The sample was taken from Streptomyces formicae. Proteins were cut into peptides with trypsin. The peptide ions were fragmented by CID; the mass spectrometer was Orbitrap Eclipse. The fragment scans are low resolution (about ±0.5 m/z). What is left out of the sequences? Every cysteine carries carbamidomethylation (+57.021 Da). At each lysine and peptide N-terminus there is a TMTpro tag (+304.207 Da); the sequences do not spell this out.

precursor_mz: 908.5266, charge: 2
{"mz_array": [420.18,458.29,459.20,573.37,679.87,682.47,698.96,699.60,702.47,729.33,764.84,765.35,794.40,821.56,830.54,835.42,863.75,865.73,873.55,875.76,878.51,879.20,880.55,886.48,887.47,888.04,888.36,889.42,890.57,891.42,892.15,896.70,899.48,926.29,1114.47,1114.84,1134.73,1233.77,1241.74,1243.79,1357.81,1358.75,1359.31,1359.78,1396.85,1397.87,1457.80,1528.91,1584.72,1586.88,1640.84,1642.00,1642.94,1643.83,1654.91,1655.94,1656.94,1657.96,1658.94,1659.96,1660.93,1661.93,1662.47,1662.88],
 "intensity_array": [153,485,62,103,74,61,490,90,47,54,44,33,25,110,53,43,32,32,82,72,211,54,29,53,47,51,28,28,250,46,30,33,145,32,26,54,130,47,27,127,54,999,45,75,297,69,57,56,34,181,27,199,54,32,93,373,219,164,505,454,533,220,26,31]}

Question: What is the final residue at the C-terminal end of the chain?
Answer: The residue is arginine (R).

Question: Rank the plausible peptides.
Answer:
1) DYVKEDVAIR, probability 99%

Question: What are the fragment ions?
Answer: [(1358.75, "b6"), (698.96, "y9^2"), (458.29, "y4"), (1396.85, "y9"), (1642.00, "b9"), (420.18, "b1"), (899.48, "prec-18^2"), (1134.73, "y7"), (1243.79, "b5"), (821.56, "b9^2"), (573.37, "y5"), (1397.87, "y9 isotope"), (459.20, "y4 isotope"), (682.47, "b3"), (1457.80, "b7"), (1528.91, "b8"), (1114.84, "b4"), (1642.94, "b9 isotope"), (702.47, "y6"), (1233.77, "y8")]

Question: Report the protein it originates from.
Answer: Small ribosomal subunit protein uS3 (rpsC, A0A291QDP0), residues 30 to 39.

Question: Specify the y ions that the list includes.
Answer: y4, y5, y6, y7, y8 and y9.